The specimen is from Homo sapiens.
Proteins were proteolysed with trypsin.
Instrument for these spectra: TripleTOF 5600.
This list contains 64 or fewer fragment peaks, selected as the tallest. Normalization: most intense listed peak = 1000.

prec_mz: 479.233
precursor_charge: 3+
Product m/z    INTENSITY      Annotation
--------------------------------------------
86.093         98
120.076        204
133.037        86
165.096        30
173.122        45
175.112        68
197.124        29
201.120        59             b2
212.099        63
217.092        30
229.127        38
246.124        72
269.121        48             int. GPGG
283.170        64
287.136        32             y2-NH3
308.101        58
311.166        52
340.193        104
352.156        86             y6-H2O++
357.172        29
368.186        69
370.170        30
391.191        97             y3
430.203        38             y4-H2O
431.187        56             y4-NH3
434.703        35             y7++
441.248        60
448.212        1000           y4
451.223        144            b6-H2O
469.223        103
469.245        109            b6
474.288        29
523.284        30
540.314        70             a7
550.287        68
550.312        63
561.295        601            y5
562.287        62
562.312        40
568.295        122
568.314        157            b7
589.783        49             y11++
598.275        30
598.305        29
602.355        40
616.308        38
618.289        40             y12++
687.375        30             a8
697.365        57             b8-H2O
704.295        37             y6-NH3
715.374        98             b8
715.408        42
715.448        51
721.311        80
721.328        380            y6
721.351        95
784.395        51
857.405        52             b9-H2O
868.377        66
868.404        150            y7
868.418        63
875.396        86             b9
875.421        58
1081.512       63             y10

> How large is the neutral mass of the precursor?
Computed: 1434.677 Da. Method: (m/z − 1.00728) × 3.

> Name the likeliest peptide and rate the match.
VTGPGGVFC[+57.0215]IGSER
Estimated confidence: 0.99

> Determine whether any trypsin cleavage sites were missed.
Zero.